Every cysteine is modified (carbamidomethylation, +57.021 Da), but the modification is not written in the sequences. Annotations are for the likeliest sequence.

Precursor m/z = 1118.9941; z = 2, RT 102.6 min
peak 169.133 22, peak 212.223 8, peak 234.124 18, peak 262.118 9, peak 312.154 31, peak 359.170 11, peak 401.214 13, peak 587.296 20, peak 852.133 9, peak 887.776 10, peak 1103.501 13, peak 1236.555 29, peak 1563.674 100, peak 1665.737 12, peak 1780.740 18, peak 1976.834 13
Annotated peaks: {"401.214": "y3", "587.296": "y4", "1236.555": "y9", "1563.674": "y12", "262.118": "b2", "359.170": "b3", "234.124": "a2", "312.154": "internal-PVD"}
Top hit: NFPVDTPDDYETQQWPER (good)
Elemental formula: C99H137N25O35
Mass error: +1.2 ppm
From protein: Secretogranin-2 (Scg2, P10362)
Location: 144-161
Taxon: Rattus norvegicus
Neutral mass: 2235.974 Da

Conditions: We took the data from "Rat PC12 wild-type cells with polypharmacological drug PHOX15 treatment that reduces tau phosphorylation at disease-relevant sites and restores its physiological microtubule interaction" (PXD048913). Source organism: Rattus norvegicus. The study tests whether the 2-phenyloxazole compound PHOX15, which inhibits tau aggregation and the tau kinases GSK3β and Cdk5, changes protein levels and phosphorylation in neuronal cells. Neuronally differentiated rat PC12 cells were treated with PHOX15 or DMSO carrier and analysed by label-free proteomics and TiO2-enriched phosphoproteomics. Digested with trypsin. Source instrument: Q Exactive.